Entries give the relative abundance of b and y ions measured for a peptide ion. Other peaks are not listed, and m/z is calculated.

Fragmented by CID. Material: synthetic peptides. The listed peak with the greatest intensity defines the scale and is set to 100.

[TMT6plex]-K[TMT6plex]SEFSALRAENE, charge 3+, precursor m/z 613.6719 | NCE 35
mz:262.103 int:7 y2
mz:294.218 int:21 b1++
mz:337.734 int:23 b2++
mz:401.706 int:5 y7++
mz:402.255 int:100 b3++
mz:445.222 int:5 y8++
mz:462.183 int:40 y4
mz:475.789 int:26 b4++
mz:519.305 int:70 b5++
mz:554.824 int:88 b6++
mz:587.428 int:12 b1
mz:618.284 int:9 y5
mz:674.460 int:5 b2
mz:689.416 int:16 b8++
mz:724.935 int:5 b9++
mz:731.368 int:16 y6
mz:789.456 int:21 b10++
mz:802.405 int:23 y7
mz:803.503 int:14 b3
mz:846.478 int:23 b11++
mz:889.437 int:37 y8
mz:950.571 int:5 b4
mz:1036.506 int:47 y9
mz:1037.603 int:33 b5
mz:1108.640 int:2 b6
mz:1165.548 int:5 y10
mz:1252.580 int:16 y11

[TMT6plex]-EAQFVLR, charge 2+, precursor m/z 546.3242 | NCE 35
mz:175.119 int:21 y1
mz:288.203 int:2 y2
mz:359.213 int:21 b1
mz:387.271 int:3 y3
mz:430.250 int:8 b2
mz:534.340 int:8 y4
mz:558.308 int:31 b3
mz:662.398 int:9 y5
mz:705.377 int:71 b4
mz:733.436 int:47 y6
mz:804.445 int:100 b5
mz:917.529 int:58 b6

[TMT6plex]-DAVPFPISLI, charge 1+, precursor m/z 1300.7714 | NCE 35
mz:416.234 int:25 b2
mz:515.303 int:100 b3
mz:542.355 int:29 y5
mz:612.355 int:10 b4
mz:689.423 int:2 y6
mz:759.424 int:82 b5
mz:786.476 int:70 y7
mz:856.477 int:6 b6
mz:885.544 int:9 y8
mz:956.582 int:6 y9
mz:969.561 int:62 b7
mz:1056.593 int:33 b8
mz:1169.677 int:61 b9

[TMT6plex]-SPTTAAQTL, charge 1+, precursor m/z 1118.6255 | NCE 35
mz:317.202 int:3 b1
mz:414.255 int:2 b2
mz:515.303 int:9 b3
mz:604.330 int:1 y6
mz:616.350 int:23 b4
mz:687.387 int:53 b5
mz:758.425 int:65 b6
mz:802.430 int:36 y8
mz:886.483 int:100 b7
mz:987.531 int:72 b8

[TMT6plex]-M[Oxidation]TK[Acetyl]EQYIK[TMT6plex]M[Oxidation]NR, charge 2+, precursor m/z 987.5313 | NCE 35
mz:289.162 int:4 y2
mz:377.206 int:14 b1
mz:436.197 int:17 y3
mz:453.234 int:2 b5++
mz:453.773 int:4 y5++
mz:478.253 int:3 b2
mz:534.765 int:1 b6++
mz:599.334 int:5 y7++
mz:648.359 int:16 b3
mz:663.856 int:5 y8++
mz:748.908 int:27 y9++
mz:769.936 int:10 b8++
mz:777.401 int:52 b4
mz:793.455 int:42 y4
mz:799.432 int:100 y10++
mz:843.454 int:12 b9++
mz:900.475 int:41 b10++
mz:905.460 int:72 b5
mz:906.539 int:63 y5
mz:1068.523 int:15 b6
mz:1069.603 int:24 y6
mz:1181.607 int:25 b7
mz:1197.661 int:61 y7
mz:1326.704 int:18 y8
mz:1496.809 int:10 y9
mz:1538.865 int:8 b8
mz:1597.857 int:20 y10
mz:1685.901 int:2 b9
mz:1799.944 int:20 b10

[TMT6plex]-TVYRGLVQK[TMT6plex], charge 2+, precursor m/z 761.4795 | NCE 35
mz:331.218 int:15 b1
mz:358.747 int:6 y4++
mz:375.229 int:6 b4++
mz:376.276 int:100 y1
mz:387.258 int:4 y5++
mz:430.286 int:21 b2
mz:460.282 int:4 b6++
mz:465.308 int:4 y6++
mz:504.334 int:34 y2
mz:509.816 int:9 b7++
mz:546.840 int:23 y7++
mz:573.845 int:25 b8++
mz:593.350 int:15 b3
mz:596.374 int:17 y8++
mz:603.403 int:40 y3
mz:716.487 int:42 y4
mz:749.451 int:38 b4
mz:773.508 int:42 y5
mz:806.472 int:8 b5
mz:919.556 int:21 b6
mz:929.609 int:6 y6
mz:1018.625 int:28 b7
mz:1092.673 int:17 y7
mz:1146.683 int:47 b8
mz:1191.741 int:13 y8

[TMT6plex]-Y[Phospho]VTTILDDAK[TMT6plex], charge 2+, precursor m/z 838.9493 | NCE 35
mz:376.276 int:16 y1
mz:447.313 int:100 y2
mz:473.200 int:26 b1
mz:562.340 int:56 y3
mz:572.268 int:12 b2
mz:673.316 int:4 b3
mz:677.367 int:21 y4
mz:774.364 int:4 b4
mz:790.451 int:60 y5
mz:887.448 int:10 b5
mz:903.535 int:18 y6
mz:1000.532 int:22 b6
mz:1004.583 int:16 y7
mz:1105.630 int:21 y8
mz:1115.559 int:71 b7
mz:1204.699 int:14 y9
mz:1230.586 int:98 b8
mz:1301.623 int:10 b9

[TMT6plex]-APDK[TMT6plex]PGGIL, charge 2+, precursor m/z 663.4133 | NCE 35
mz:301.207 int:28 b1
mz:302.207 int:3 y3
mz:435.776 int:17 b4++
mz:456.282 int:7 y5
mz:484.302 int:1 b5++
mz:512.813 int:8 b6++
mz:513.287 int:100 b3
mz:541.324 int:25 b7++
mz:597.866 int:55 b8++
mz:813.540 int:83 y6
mz:870.545 int:7 b4
mz:928.567 int:2 y7
mz:1024.619 int:2 b6
mz:1025.619 int:60 y8

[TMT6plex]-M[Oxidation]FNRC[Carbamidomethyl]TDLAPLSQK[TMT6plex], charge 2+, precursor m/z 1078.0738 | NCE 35
mz:376.276 int:8 y1
mz:377.206 int:3 b1
mz:504.334 int:4 y2
mz:550.829 int:1 y8++
mz:591.366 int:11 y3
mz:704.450 int:4 y4
mz:759.419 int:4 y11++
mz:794.418 int:3 b4
mz:801.503 int:60 y5
mz:816.440 int:2 y12++
mz:872.540 int:13 y6
mz:890.440 int:7 b13++
mz:954.449 int:3 b5
mz:985.624 int:100 y7
mz:1055.496 int:13 b6
mz:1100.651 int:4 y8
mz:1170.523 int:57 b7
mz:1201.699 int:2 y9
mz:1283.607 int:6 b8
mz:1354.645 int:26 b9
mz:1361.730 int:4 y10
mz:1517.831 int:2 y11
mz:1564.781 int:5 b11
mz:1651.813 int:2 b12
mz:1778.942 int:1 y13
mz:1779.872 int:4 b13

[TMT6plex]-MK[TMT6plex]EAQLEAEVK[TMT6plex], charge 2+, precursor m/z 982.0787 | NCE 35
mz:361.211 int:5 b1
mz:376.276 int:63 y1
mz:475.344 int:73 y2
mz:523.807 int:10 b5++
mz:580.349 int:8 b6++
mz:604.387 int:26 y3
mz:675.424 int:86 y4
mz:680.389 int:21 b8++
mz:718.469 int:32 b2
mz:744.910 int:6 b9++
mz:794.444 int:2 b10++
mz:801.977 int:34 y10++
mz:804.466 int:36 y5
mz:847.511 int:64 b3
mz:917.551 int:41 y6
mz:918.548 int:41 b4
mz:1045.609 int:22 y7
mz:1046.607 int:56 b5
mz:1116.646 int:62 y8
mz:1159.691 int:42 b6
mz:1245.689 int:29 y9
mz:1288.734 int:90 b7
mz:1359.771 int:36 b8
mz:1488.813 int:100 b9
mz:1587.882 int:73 b10
mz:1602.947 int:14 y10

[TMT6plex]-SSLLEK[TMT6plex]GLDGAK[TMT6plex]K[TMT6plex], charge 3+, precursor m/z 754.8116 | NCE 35
mz:317.202 int:2 b1
mz:367.270 int:1 y2++
mz:376.276 int:12 y1
mz:402.789 int:1 y3++
mz:404.234 int:3 b2
mz:431.300 int:56 y4++
mz:488.813 int:3 y5++
mz:517.318 int:5 b3
mz:545.355 int:3 y6++
mz:558.855 int:7 b6++
mz:573.866 int:7 y7++
mz:587.366 int:7 b7++
mz:630.402 int:10 b4
mz:643.908 int:11 b8++
mz:701.421 int:100 b9++
mz:729.932 int:5 b10++
mz:733.534 int:25 y2
mz:759.445 int:5 b5
mz:765.451 int:2 b11++
mz:804.571 int:2 y3
mz:817.016 int:6 y9++
mz:861.592 int:56 y4
mz:873.558 int:9 y10++
mz:930.100 int:4 y11++
mz:944.080 int:11 b12++
mz:973.616 int:10 y12++
mz:976.619 int:8 y5
mz:1089.703 int:2 y6
mz:1116.703 int:3 b6
mz:1146.725 int:4 y7
mz:1173.724 int:2 b7
mz:1286.808 int:2 b8
mz:1401.835 int:24 b9

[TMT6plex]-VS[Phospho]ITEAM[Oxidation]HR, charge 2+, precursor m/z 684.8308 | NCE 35
mz:265.629 int:1 y4++
mz:312.178 int:19 y2
mz:329.239 int:53 b1
mz:330.150 int:6 y5++
mz:437.216 int:1 y7++
mz:459.213 int:14 y3
mz:496.237 int:34 b2
mz:530.250 int:100 y4
mz:597.775 int:15 b8++
mz:609.321 int:24 b3
mz:659.293 int:57 y5
mz:710.369 int:11 b4
mz:760.341 int:93 y6
mz:839.411 int:39 b5
mz:873.425 int:98 y7
mz:910.448 int:20 b6
mz:1040.423 int:14 y8
mz:1057.484 int:10 b7
mz:1194.543 int:39 b8

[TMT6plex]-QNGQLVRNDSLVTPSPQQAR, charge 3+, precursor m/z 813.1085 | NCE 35
mz:300.167 int:1 y5++
mz:358.229 int:3 b1
mz:374.215 int:1 y3
mz:442.733 int:2 y8++
mz:472.272 int:2 b2
mz:492.267 int:1 y9++
mz:513.306 int:6 b7++
mz:529.293 int:5 b3
mz:570.328 int:6 b8++
mz:592.325 int:5 y11++
mz:599.326 int:6 y5
mz:627.841 int:100 b9++
mz:649.839 int:5 y12++
mz:657.352 int:9 b4
mz:671.357 int:18 b10++
mz:686.358 int:3 y6
mz:706.860 int:3 y13++
mz:727.899 int:23 b11++
mz:770.436 int:13 b5
mz:777.433 int:35 b12++
mz:783.411 int:39 y7
mz:784.911 int:24 y14++
mz:827.957 int:15 b13++
mz:834.445 int:2 y15++
mz:869.504 int:10 b6
mz:876.484 int:2 b14++
mz:884.458 int:19 y8
mz:890.987 int:3 y16++
mz:920.000 int:10 b15++
mz:955.016 int:3 y17++
mz:968.526 int:2 b16++
mz:983.527 int:15 y9
mz:1025.605 int:4 b7
mz:1032.555 int:7 b17++
mz:1040.548 int:15 y19++
mz:1096.611 int:14 y10
mz:1132.103 int:14 b19++
mz:1139.648 int:4 b8
mz:1183.643 int:31 y11
mz:1254.675 int:2 b9
mz:1298.670 int:1 y12
mz:1412.713 int:3 y13
mz:1454.791 int:1 b11
mz:1553.860 int:1 b12

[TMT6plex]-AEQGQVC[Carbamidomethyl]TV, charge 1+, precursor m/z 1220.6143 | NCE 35
mz:430.250 int:12 b2
mz:558.308 int:23 b3
mz:615.330 int:16 b4
mz:743.389 int:100 b5
mz:791.372 int:3 y7
mz:842.457 int:97 b6
mz:920.414 int:3 y8
mz:1002.488 int:55 b7
mz:1103.535 int:48 b8